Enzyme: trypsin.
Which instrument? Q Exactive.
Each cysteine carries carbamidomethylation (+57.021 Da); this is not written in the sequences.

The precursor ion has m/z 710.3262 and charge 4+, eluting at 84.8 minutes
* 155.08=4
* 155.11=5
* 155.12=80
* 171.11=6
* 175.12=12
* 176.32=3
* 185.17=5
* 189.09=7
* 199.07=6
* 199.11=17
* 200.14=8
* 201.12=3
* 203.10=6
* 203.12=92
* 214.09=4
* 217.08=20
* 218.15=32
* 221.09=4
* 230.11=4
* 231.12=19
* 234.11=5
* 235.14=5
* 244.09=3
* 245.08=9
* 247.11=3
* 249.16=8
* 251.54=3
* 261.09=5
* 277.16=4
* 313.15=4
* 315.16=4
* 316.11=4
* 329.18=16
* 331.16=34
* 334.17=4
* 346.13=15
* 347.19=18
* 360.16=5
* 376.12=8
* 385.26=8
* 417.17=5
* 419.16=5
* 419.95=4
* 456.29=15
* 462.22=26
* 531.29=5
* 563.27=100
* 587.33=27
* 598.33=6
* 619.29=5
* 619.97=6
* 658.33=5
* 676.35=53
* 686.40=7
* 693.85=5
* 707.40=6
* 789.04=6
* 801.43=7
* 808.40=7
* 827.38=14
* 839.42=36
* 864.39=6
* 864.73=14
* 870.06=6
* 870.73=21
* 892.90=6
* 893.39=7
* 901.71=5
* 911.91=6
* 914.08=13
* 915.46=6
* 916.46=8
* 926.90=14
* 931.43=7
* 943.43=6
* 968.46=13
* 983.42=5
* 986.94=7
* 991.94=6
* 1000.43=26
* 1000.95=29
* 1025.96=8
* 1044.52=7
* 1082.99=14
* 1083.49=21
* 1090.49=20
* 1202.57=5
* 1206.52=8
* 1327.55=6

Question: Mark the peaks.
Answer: 218.15 is y_2, 347.19 is y_3, 563.27 is y_5, 676.35 is y_6, 839.42 is y_7, 968.46 is y_8, 911.91 is y_15 2+, 1025.96 is y_17 2+, 1082.99 is y_18 2+, 870.06 is y_22 3+, 231.12 is b_2, 360.16 is b_3, 1000.43 is b_17 2+, 200.14 is y_2-H2O, 201.12 is y_2-NH3, 329.18 is y_3-H2O, 926.90 is b_16-H2O 2+, 203.12 is a_2, 189.09 is SE-CO internal, 199.07 is SE-H2O internal, 217.08 is SE internal, 245.08 is ED internal, 249.16 is YI-CO internal, 261.09 is ME internal, 277.16 is YI internal, 315.16 is DAK internal, 316.11 is EDA internal, 346.13 is SEE internal, 376.12 is MED internal, 1083.49 is y_18 2+ isotope

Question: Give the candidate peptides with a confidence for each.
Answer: VMEDAKNVEN[Deamidated]DRYAFSEYISEEAK
Match confidence: probable
Competing matches: n/a